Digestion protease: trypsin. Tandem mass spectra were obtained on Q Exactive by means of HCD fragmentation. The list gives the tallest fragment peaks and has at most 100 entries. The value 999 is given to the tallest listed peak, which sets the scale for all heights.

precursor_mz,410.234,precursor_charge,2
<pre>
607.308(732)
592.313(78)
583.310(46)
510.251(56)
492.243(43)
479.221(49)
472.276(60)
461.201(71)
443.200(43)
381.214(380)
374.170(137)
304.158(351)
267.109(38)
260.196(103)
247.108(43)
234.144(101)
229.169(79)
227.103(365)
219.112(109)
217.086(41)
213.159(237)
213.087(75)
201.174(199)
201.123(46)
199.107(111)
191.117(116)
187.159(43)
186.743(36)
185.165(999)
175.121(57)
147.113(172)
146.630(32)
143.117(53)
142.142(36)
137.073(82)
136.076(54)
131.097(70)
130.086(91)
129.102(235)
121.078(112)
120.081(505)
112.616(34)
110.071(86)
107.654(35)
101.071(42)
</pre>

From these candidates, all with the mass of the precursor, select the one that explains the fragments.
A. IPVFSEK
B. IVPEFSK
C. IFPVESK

B, peptide IVPEFSK.

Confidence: firm
Annotated peaks: {"Imm-F": 120.081, "y1-H2O": 129.102, "y1-NH3": 130.086, "y1": 147.113, "a2": 185.165, "internal-PE-CO": 199.107, "b2": 213.159, "internal-PE": 227.103, "y2": 234.144, "y5(2+)": 304.158, "internal-PEF": 374.170, "y3": 381.214, "internal-PEFS": 461.201, "y4-H2O": 492.243, "y4": 510.251, "y5": 607.308}